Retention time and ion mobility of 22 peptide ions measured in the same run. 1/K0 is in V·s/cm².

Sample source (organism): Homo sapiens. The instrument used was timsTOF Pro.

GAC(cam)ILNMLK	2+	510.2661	63.0	0.862
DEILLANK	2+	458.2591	39.7	0.816
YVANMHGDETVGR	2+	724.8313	25.9	0.977
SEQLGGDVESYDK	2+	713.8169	36.6	0.977
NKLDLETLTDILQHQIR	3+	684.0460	85.5	0.953
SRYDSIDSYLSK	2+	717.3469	45.7	0.990
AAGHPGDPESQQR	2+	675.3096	3.9	0.887
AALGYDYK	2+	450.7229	31.8	0.806
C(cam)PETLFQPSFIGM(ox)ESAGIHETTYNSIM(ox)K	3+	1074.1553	73.8	1.104
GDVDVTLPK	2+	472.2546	41.7	0.815
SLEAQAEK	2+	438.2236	13.3	0.792
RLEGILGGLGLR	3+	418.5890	66.5	0.772
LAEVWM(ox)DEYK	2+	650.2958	49.8	0.958
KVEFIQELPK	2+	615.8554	47.8	0.959
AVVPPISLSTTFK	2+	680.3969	72.5	0.967
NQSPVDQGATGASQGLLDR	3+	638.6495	46.4	0.937
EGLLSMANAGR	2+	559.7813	49.4	0.883
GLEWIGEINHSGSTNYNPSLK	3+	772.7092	64.8	0.916
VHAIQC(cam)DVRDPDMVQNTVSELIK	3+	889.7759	69.2	0.995
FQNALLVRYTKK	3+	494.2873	37.4	0.769
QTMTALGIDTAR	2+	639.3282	46.3	0.997
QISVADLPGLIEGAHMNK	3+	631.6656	77.7	0.938